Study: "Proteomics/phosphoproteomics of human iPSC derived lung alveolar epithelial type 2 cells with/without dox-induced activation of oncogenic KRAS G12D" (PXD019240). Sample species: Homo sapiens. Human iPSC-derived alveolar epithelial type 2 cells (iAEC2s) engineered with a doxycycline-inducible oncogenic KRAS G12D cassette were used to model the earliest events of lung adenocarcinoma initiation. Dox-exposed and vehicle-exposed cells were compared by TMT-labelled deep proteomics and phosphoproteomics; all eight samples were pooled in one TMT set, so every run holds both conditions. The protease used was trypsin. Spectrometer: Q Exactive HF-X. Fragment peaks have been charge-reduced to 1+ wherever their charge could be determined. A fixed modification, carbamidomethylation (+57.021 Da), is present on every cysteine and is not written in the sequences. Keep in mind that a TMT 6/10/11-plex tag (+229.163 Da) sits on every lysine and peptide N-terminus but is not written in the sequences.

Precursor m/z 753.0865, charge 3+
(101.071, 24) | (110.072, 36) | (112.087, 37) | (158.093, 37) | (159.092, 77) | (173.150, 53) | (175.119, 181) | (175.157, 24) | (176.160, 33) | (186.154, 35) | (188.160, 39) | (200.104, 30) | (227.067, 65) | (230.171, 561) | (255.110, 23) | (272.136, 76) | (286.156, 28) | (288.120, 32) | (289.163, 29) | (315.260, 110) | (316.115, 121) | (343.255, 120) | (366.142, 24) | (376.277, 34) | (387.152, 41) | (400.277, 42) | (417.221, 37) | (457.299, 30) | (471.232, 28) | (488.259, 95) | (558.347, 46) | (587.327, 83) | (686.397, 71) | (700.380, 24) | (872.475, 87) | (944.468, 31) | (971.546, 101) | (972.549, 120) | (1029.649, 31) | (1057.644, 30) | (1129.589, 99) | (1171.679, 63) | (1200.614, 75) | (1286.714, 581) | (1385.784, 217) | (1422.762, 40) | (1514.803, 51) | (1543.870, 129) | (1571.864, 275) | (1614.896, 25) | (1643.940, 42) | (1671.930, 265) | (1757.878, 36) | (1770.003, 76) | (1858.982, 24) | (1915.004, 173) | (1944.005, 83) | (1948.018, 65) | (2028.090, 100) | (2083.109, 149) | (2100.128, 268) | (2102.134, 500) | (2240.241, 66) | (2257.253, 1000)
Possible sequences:
1. LGGEGGKGGDVWVVAQNR, confident
Modifications: only the fixed ones
Theoretical neutral mass: 2256.2381 Da
Precursor error: -0.2 ppm
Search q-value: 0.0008
Source protein: GTP-binding protein 10 (GTPBP10, A4D1E9)
Location: 35-52
Stretches of unproven order: none
Marked peaks:
m/z 101.071: immonium Q
m/z 112.087: immonium R-NH3
m/z 158.093: y(1)-NH3
m/z 159.092: immonium W
m/z 175.119: y(1)
m/z 200.104: internal AQ
m/z 230.171: cleaved tag
m/z 272.136: y(2)-NH3
m/z 286.156: internal VW
m/z 289.163: y(2)
m/z 315.260: a(1)
m/z 343.255: b(1)
m/z 400.277: b(2)
m/z 417.221: y(3)
m/z 457.299: b(3)
m/z 471.232: y(4)-NH3
m/z 488.259: y(4)
m/z 587.327: y(5)
m/z 686.397: y(6)
m/z 700.380: b(6)
m/z 872.475: y(7)
m/z 971.546: y(8)
m/z 972.549: y(8) isotope
m/z 1029.649: a(7)
m/z 1057.644: b(7)
m/z 1171.679: b(9)
m/z 1200.614: y(11)
m/z 1286.714: b(10)
m/z 1385.784: b(11)
m/z 1543.870: a(12)
m/z 1571.864: b(12)
m/z 1614.896: y(13)
m/z 1671.930: y(14)
m/z 1770.003: b(14)
m/z 1915.004: y(17)
m/z 2257.253: prec